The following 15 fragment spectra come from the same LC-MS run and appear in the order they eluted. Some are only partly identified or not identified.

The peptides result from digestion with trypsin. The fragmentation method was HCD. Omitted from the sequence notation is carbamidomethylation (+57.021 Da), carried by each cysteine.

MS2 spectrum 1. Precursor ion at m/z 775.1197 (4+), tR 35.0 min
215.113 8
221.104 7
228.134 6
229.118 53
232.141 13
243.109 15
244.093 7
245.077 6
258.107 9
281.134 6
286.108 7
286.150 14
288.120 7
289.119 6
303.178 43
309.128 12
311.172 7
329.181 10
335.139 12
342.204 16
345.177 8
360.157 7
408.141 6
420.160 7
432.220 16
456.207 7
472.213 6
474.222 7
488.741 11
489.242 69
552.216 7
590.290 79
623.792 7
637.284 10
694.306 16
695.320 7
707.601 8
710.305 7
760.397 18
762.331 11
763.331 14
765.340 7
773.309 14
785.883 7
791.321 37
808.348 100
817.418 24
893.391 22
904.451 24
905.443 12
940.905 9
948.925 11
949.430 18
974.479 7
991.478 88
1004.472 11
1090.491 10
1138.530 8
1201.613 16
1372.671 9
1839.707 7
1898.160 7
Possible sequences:
1) KTDEYGNPVNQVDQHGNPISSGGLTGEAGR (99%)
Precursor mass error: +0.0 ppm
Assignments:
232.141 → y2
303.178 → y3
432.220 → y4
489.242 → y5
590.290 → y6
760.397 → y8
817.418 → y9
904.451 → y10
991.478 → y11
1201.613 → y13
1372.671 → y15
345.177 → b3
474.222 → b4
637.284 → b5
694.306 → b6
808.348 → b7
1004.472 → b9
623.792 → b11(2+)
948.925 → b17(2+)
215.113 → y2-NH3
286.150 → y3-NH3
472.213 → y5-NH3
456.207 → b4-H2O
791.321 → b7-NH3
228.134 → QV internal
243.109 → NQ internal
244.093 → DQ internal
245.077 → DE internal
258.107 → GEA internal
288.120 → TGE internal
309.128 → HGN internal
311.172 → NPV internal
329.181 → GGLT internal
408.141 → DEY internal
949.430 → b17(2+) 13C

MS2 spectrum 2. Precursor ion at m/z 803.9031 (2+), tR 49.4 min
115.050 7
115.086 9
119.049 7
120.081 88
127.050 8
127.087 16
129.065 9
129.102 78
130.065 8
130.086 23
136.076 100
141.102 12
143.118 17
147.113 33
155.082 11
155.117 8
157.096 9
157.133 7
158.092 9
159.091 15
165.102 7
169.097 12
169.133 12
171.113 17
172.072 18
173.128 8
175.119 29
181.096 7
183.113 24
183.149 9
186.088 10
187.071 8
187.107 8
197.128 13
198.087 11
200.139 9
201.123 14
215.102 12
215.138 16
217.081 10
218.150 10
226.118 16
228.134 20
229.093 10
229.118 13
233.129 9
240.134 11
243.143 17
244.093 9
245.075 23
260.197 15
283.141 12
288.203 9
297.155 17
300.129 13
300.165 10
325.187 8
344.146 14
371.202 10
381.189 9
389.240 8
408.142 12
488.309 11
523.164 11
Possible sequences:
1) GGGVGAVVDEYDVELK (90%)
Precursor mass error: +1.9 ppm
Assignments:
147.113 → y1
260.197 → y2
389.240 → y3
488.309 → y4
115.050 → b2
172.072 → b3
129.102 → y1-H2O
130.086 → y1-NH3
381.189 → b6-H2O
228.134 → VGA internal
344.146 → VDE internal
408.142 → DEY internal
523.164 → DEYD internal
136.076 → imm(Y)

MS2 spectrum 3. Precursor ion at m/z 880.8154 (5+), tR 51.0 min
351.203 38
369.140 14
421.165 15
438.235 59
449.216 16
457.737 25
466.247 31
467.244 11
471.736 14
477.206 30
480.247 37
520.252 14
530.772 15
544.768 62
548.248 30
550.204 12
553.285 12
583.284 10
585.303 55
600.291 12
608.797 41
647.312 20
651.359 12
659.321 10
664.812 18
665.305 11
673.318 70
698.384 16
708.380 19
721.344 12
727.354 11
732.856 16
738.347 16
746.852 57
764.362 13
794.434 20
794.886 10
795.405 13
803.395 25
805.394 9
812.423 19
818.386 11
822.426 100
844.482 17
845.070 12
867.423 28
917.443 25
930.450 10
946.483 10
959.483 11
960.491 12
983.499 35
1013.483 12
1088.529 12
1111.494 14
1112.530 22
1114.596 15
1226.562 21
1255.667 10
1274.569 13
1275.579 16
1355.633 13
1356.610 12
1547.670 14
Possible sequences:
1) RFYLAGNHEQEFLQYQHQQGGKQEQENEGNNIFSGFK (99%)
Precursor mass error: -0.6 ppm
Assignments:
351.203 → y3
438.235 → y4
585.303 → y5
698.384 → y6
812.423 → y7
983.499 → y9
1112.530 → y10
1355.633 → y12
467.244 → b3
651.359 → b5
708.380 → b6
822.426 → b7
959.483 → b8
480.247 → b8(2+)
1088.529 → b9
544.768 → b9(2+)
608.797 → b10(2+)
673.318 → b11(2+)
449.216 → b11(3+)
746.852 → b12(2+)
803.395 → b13(2+)
867.423 → b14(2+)
721.344 → b17(3+)
795.405 → y7-NH3
805.394 → b7-NH3
471.736 → b8-NH3(2+)
664.812 → b11-NH3(2+)
738.347 → b12-NH3(2+)
794.886 → b13-NH3(2+)
794.434 → a7
960.491 → b8 13C

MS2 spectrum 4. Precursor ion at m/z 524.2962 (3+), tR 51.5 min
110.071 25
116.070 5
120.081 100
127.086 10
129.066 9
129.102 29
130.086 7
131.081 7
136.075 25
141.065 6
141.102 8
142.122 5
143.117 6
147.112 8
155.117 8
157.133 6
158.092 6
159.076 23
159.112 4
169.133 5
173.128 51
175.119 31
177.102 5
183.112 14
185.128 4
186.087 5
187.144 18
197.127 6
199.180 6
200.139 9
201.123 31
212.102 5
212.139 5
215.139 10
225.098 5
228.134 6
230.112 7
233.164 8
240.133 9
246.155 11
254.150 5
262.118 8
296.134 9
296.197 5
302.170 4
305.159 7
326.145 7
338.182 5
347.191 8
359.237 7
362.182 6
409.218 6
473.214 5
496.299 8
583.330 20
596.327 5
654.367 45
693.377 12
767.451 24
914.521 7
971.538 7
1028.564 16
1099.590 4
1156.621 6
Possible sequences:
1) ISITGAGGFIASHIAR (50%)
2) ISITGAGGFIASHLAR (50%)
Leucine and isoleucine cannot be told apart here.
Assignments under the best match:
175.119 → y1
246.155 → y2
359.237 → y3
496.299 → y4
583.330 → y5
654.367 → y6
767.451 → y7
914.521 → y8
971.538 → y9
1028.564 → y10
1099.590 → y11
1156.621 → y12
201.123 → b2
158.092 → y1-NH3
183.112 → b2-H2O
296.197 → b3-H2O
173.128 → a2
129.066 → GA internal
131.081 → TG-CO internal
141.065 → TG-H2O internal
157.133 → IA-CO internal
159.076 → TG internal
185.128 → IA internal
186.087 → GAG internal
187.144 → IT-CO internal
197.127 → IT-H2O internal
212.102 → TGA-H2O internal
215.139 → IT internal
225.098 → SH internal
230.112 → TGA internal
262.118 → GGF internal
296.134 → ASH internal
302.170 → SIT internal
338.182 → SHI internal
409.218 → IASH internal
110.071 → imm(H)
120.081 → imm(F)

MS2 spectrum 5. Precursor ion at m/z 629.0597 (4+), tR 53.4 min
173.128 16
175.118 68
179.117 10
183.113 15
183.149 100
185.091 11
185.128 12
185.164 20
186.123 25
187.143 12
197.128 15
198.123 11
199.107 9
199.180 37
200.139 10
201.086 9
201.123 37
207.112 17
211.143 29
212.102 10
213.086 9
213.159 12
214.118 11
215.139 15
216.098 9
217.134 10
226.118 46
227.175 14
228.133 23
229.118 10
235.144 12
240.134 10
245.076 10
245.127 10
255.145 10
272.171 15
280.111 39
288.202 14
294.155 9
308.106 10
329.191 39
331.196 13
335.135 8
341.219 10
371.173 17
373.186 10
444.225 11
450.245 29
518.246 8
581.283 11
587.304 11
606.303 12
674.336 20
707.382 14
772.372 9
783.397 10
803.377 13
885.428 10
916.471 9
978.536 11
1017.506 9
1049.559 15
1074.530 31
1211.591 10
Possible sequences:
1) GGIPICFPQFANHGTLESHGFAR (99%)
Precursor mass error: +1.1 ppm
Assignments:
175.118 → y1
450.245 → y4
587.304 → y5
294.155 → y5(2+)
674.336 → y6
803.377 → y7
1017.506 → y9
1074.530 → y10
1211.591 → y11
606.303 → y11(2+)
772.372 → y14(2+)
228.133 → b3
200.139 → a3
371.173 → PIC internal
373.186 → FPQ internal
444.225 → PQFA internal

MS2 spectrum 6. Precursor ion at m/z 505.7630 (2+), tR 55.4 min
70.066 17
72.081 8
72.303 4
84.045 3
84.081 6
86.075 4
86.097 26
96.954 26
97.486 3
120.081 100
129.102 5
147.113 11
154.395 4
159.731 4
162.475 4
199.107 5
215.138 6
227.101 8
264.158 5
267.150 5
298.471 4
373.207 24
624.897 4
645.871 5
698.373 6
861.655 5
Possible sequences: unassigned

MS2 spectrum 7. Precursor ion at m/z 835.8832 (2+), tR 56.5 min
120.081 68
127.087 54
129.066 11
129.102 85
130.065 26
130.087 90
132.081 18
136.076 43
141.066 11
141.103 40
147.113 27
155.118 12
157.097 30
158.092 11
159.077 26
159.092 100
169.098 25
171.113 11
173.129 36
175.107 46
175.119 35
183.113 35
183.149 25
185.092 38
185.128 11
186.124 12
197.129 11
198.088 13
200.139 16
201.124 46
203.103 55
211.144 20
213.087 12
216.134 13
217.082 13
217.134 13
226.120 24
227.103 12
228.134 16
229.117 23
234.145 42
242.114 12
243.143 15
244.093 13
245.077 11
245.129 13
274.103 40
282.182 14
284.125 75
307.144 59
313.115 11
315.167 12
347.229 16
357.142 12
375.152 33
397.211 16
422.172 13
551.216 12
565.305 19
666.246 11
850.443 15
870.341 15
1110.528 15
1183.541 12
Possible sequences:
1) TTGDISDTWESMISK (99%)
Precursor mass error: +0.8 ppm
Assignments:
147.113 → y1
234.145 → y2
347.229 → y3
565.305 → y5
1183.541 → y10
203.103 → b2
375.152 → b4
129.102 → y1-H2O
130.087 → y1-NH3
216.134 → y2-H2O
185.092 → b2-H2O
242.114 → b3-H2O
357.142 → b4-H2O
175.107 → a2
274.103 → TGD internal
159.092 → imm(W)

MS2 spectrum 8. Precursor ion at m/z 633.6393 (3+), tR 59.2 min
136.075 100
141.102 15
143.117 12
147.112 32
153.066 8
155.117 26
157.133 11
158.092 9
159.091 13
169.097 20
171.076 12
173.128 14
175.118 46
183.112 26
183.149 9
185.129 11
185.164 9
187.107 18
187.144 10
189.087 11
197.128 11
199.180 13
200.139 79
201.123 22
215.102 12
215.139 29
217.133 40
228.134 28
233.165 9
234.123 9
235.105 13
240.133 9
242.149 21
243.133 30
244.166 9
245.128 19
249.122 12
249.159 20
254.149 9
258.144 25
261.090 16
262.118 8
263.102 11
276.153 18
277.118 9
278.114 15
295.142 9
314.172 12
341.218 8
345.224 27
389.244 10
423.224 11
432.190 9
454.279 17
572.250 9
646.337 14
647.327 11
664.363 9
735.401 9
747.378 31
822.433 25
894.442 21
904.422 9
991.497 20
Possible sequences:
1) NILEAAFNTDYEEIEK (90%)
Precursor mass error: +0.8 ppm
Assignments:
147.112 → y1
276.153 → y2
389.244 → y3
647.327 → y5
228.134 → b2
341.218 → b3
258.144 → y2-H2O
200.139 → a2
314.172 → LEA internal
136.075 → imm(Y)

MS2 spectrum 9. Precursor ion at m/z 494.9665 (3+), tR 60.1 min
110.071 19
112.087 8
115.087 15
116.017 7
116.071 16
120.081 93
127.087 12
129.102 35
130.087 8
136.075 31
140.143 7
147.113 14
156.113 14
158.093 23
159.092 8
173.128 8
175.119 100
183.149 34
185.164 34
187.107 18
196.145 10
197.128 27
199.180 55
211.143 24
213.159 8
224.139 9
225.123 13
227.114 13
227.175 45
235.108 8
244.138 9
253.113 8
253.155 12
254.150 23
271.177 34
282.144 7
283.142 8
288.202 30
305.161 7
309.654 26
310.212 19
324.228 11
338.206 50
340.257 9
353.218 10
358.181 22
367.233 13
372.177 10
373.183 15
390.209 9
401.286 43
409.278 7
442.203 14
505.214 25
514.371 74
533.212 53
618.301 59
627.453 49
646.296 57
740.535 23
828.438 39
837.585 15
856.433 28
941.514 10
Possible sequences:
1) SRECLPLILIIR (50%)
2) SRECLPLILILR (50%)
Leucine and isoleucine cannot be told apart here.
Assignments under the best match:
175.119 → y1
288.202 → y2
401.286 → y3
514.371 → y4
627.453 → y5
740.535 → y6
837.585 → y7
244.138 → b2
373.183 → b3
533.212 → b4
646.296 → b5
372.177 → b6(2+)
856.433 → b7
158.093 → y1-NH3
271.177 → y2-NH3
227.114 → b2-NH3
505.214 → a4
618.301 → a5
828.438 → a7
324.228 → LPL internal
340.257 → LIL internal
112.087 → imm(R-NH3)

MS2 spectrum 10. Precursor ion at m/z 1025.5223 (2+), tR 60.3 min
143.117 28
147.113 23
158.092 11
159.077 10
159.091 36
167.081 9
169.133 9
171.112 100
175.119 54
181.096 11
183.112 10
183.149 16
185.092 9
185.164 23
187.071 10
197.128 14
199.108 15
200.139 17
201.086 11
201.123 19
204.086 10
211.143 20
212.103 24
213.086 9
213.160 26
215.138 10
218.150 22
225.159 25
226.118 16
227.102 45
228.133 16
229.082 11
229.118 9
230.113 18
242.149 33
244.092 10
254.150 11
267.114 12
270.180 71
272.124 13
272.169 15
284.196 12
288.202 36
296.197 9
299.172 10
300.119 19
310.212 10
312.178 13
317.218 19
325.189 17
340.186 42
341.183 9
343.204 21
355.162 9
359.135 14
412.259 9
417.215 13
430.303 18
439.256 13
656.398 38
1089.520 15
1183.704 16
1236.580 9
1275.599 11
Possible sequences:
1) VAVLQTYWGDCTPELVAK (99%)
Precursor mass error: +2.9 ppm
Assignments:
147.113 → y1
218.150 → y2
317.218 → y3
430.303 → y4
656.398 → y6
1089.520 → y10
1275.599 → y11
171.112 → b2
270.180 → b3
200.139 → y2-H2O
201.123 → y2-NH3
143.117 → a2
284.196 → AVL internal
340.186 → PEL internal
359.135 → WGD internal
439.256 → PELV internal
159.091 → imm(W)

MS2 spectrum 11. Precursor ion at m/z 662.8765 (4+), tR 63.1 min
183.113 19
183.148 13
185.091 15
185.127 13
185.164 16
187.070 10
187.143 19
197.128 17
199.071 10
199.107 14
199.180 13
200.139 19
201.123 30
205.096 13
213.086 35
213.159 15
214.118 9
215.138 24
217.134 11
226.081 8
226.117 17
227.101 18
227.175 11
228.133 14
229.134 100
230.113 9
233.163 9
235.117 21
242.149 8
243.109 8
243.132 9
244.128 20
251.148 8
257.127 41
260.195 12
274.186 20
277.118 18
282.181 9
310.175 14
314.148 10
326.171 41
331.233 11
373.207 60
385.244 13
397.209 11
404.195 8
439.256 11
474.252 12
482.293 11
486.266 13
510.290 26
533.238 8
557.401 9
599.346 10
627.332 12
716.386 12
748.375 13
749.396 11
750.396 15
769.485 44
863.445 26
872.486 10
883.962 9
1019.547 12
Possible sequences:
1) KAGQTISSVFPHLGTQNLPDLIAIK (90%)
Precursor mass error: +2.7 ppm
Assignments:
260.195 → y2
331.233 → y3
557.401 → y5
769.485 → y7
385.244 → y7(2+)
200.139 → b2
486.266 → b5
599.346 → b6
872.486 → b9
1019.547 → b10
627.332 → b12(2+)
883.962 → b17(2+)
183.113 → b2-NH3

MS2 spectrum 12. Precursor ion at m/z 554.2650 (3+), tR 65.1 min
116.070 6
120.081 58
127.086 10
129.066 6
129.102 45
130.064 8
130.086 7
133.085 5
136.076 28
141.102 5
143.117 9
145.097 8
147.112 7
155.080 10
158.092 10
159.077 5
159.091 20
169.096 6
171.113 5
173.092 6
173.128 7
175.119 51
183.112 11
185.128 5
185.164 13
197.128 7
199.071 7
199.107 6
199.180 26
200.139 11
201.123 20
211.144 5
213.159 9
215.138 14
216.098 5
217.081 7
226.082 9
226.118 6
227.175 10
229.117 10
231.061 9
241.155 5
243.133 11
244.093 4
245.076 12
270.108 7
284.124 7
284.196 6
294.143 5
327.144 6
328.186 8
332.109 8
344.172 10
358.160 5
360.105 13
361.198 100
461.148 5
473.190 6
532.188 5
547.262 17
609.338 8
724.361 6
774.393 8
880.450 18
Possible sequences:
1) ATDDEILENIADWR (90%)
Precursor mass error: -0.5 ppm
Assignments:
175.119 → y1
361.198 → y2
547.262 → y4
774.393 → y6
173.092 → b2
532.188 → b5
158.092 → y1-NH3
344.172 → y2-NH3
155.080 → b2-H2O
270.108 → b3-H2O
145.097 → a2
332.109 → TDD internal
358.160 → DEI internal
360.105 → DDE internal
461.148 → TDDE internal
473.190 → DDEI internal
159.091 → imm(W)

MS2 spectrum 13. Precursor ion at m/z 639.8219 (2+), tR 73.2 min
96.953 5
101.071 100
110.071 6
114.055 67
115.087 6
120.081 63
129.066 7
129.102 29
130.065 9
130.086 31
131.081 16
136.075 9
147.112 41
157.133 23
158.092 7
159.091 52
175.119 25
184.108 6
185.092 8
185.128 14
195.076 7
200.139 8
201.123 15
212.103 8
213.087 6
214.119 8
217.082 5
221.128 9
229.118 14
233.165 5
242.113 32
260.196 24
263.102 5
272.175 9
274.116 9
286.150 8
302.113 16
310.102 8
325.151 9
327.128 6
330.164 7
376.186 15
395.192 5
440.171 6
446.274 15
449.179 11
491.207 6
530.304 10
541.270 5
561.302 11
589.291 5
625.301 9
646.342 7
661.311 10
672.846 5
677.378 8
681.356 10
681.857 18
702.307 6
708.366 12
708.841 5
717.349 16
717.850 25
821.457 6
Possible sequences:
1) (ac)-AQTDLFDWLK (99%)
Precursor mass error: +0.0 ppm
Assignments:
147.112 → y1
260.196 → y2
446.274 → y3
561.302 → y4
708.366 → y5
821.457 → y6
114.055 → b1
242.113 → b2
129.102 → y1-H2O
130.086 → y1-NH3
325.151 → b3-H2O
214.119 → a2
330.164 → TDL internal
376.186 → DLF internal
449.179 → FDW internal
101.071 → imm(Q)
120.081 → imm(F)
159.091 → imm(W)

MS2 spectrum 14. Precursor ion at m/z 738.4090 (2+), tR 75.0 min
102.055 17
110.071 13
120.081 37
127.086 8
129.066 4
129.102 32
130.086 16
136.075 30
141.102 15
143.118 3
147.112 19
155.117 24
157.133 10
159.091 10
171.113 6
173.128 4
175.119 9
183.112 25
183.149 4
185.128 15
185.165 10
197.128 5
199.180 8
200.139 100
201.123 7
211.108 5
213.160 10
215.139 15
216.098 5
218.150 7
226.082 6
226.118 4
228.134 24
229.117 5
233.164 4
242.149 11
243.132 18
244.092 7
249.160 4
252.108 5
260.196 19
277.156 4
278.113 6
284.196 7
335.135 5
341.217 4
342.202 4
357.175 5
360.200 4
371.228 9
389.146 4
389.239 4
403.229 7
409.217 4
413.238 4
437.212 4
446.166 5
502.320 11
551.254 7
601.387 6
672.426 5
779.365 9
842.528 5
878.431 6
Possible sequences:
1) NIENYGLAVLEIK (99%)
Precursor mass error: +0.2 ppm
Assignments:
147.112 → y1
260.196 → y2
389.239 → y3
502.320 → y4
601.387 → y5
672.426 → y6
842.528 → y8
228.134 → b2
357.175 → b3
129.102 → y1-H2O
130.086 → y1-NH3
371.228 → y3-H2O
211.108 → b2-NH3
200.139 → a2
242.149 → GLA internal
284.196 → LAV internal
335.135 → NYG internal
341.217 → GLAV internal
342.202 → VLE internal
413.238 → AVLE internal
102.055 → imm(E)
136.075 → imm(Y)

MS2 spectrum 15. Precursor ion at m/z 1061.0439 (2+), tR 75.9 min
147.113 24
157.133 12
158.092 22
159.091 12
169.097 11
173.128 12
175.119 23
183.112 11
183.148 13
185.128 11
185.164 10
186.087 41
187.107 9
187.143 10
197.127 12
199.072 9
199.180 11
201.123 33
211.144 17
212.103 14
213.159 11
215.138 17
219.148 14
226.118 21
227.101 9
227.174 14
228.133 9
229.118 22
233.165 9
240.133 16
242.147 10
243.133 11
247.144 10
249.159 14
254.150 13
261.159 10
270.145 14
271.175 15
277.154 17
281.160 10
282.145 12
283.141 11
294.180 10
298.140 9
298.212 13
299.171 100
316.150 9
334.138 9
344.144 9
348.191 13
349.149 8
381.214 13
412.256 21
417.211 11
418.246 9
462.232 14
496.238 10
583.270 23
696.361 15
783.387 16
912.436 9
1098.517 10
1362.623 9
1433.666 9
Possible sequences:
1) NALLYLAYTSVESLSDSFK (99%)
Precursor mass error: +2.6 ppm
Assignments:
147.113 → y1
294.180 → y2
381.214 → y3
496.238 → y4
583.270 → y5
696.361 → y6
783.387 → y7
912.436 → y8
1098.517 → y10
1362.623 → y12
1433.666 → y13
186.087 → b2
299.171 → b3
412.256 → b4
277.154 → y2-NH3
281.160 → b3-H2O
282.145 → b3-NH3
158.092 → a2
271.175 → a3
157.133 → AL-CO internal
169.097 → SV-H2O internal
173.128 → SL-CO internal
183.112 → SL-H2O internal
185.128 → AL internal
187.107 → SV internal
199.180 → LL-CO internal
201.123 → SL internal
227.174 → LL internal
229.118 → VE internal
298.140 → SVE-H2O internal
298.212 → ALL internal
316.150 → SVE internal
348.191 → YLA internal